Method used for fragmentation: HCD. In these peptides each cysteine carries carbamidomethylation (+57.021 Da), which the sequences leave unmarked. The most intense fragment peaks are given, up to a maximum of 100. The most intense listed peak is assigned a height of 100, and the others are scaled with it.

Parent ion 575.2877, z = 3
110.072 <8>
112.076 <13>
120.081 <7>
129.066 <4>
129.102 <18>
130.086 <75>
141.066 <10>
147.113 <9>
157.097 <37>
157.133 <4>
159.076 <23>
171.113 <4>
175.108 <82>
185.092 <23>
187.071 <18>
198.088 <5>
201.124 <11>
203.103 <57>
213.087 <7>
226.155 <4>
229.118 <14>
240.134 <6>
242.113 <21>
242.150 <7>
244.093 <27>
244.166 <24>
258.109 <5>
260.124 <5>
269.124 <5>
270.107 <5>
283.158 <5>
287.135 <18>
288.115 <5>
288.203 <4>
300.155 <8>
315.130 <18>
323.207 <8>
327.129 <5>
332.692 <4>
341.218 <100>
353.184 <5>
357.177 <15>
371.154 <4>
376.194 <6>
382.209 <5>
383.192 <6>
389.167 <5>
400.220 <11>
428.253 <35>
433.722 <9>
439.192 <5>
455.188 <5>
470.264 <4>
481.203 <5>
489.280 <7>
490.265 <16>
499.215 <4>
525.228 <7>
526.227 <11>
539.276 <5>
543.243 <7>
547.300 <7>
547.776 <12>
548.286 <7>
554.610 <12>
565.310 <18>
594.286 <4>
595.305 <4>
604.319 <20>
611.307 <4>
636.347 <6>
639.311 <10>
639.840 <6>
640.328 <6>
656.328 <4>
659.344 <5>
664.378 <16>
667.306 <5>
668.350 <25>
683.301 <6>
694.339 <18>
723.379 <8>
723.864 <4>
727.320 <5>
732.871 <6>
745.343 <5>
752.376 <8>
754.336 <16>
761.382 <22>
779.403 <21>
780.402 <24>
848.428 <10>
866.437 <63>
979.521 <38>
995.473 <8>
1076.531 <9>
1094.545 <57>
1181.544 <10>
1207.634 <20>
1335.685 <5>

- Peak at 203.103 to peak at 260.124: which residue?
  Peak-to-peak difference 57.021; matches glycine (G), residue mass 57.021.

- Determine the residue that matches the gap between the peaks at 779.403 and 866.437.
  They sit 87.034 apart, and that matches serine (S) (residue mass 87.032).

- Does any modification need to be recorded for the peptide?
  None.

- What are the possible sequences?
  TTGEGALDLSDVHSPPK [confident]

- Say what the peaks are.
  110.072	imm(H)
129.066	internal GA
129.102	y1-H2O
130.086	y1-NH3
141.066	internal TG-H2O
147.113	y1
159.076	internal TG
171.113	y3^2
175.108	a2
185.092	b2-H2O
187.071	internal GE
201.124	internal LS
203.103	b2
226.155	y2-H2O
229.118	internal LD
242.113	b3-H2O
242.150	internal GAL
244.093	internal GEG
244.166	y2
258.109	internal EGA
260.124	b3
283.158	y5^2
300.155	internal ALD
315.130	internal GEGA
323.207	y3-H2O
332.692	y6^2
341.218	y3
357.177	internal GALD
371.154	b4-H2O
389.167	b4
428.253	y4
433.722	y8^2
439.192	internal SDVH
490.265	y9^2
499.215	b6-H2O
547.300	y5-H2O
547.776	y10^2
548.286	y5-NH3
565.310	y5
604.319	y11^2
639.840	y12^2
659.344	y13-H2O^2
664.378	y6
668.350	y13^2
723.864	y14-H2O^2
727.320	b8-H2O
732.871	y14^2
745.343	b8
752.376	y15-H2O^2
761.382	y15^2
779.403	y7
848.428	y8-H2O
866.437	y8
979.521	y9
1076.531	y10-H2O
1094.545	y10
1207.634	y11
1335.685	y13

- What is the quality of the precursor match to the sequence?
  Calc. m/z 575.2881, error -0.7 ppm.

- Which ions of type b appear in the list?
  b2, b3, b4 and b8.

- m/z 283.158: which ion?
  m/z 283.158 is due to y5^2, that is, the last 5 residues (HSPPK), charge 2+.